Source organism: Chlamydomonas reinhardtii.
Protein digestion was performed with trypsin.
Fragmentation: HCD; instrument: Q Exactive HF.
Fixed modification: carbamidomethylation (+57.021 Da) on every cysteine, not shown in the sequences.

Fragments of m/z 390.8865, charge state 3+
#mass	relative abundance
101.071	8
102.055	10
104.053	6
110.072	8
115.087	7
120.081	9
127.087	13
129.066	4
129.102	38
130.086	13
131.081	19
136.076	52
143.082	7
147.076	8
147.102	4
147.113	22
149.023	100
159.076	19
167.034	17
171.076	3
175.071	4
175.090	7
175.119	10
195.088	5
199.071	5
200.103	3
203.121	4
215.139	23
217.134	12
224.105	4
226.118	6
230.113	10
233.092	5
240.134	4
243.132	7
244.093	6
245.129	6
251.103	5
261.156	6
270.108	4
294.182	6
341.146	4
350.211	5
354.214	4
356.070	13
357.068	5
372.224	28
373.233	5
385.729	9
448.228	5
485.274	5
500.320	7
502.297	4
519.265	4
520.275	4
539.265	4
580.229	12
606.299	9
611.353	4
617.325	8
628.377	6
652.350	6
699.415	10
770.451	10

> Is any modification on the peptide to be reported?
None to report.

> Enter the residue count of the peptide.
The peptide is 12 residues long.

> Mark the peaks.
  101.071 immonium Q
  102.055 immonium E
  129.102 y1-18
  130.086 y1-17
  147.113 y1
  215.139 a2
  226.118 internal-PGA
  230.113 internal-SAA
  243.132 b2
  350.211 y7(2+)
  354.214 y4-18
  372.224 y4
  385.729 y8(2+)
  500.320 y5
  520.275 y11-18(2+)
  611.353 y6-17
  628.377 y6
  699.415 y7
  770.451 y8

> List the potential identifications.
LESAAAQKPGAK - 99%

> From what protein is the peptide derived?
Kinesin-like protein FLA10 (FLA10, P46869), residues 231 to 242.

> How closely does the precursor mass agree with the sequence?
A theoretical m/z of 390.8874 puts the error at -2.4 ppm.

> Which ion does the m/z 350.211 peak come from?
Ion y7(2+) is the peak at m/z 350.211: the last 7 residues (AQKPGAK), charge 2+.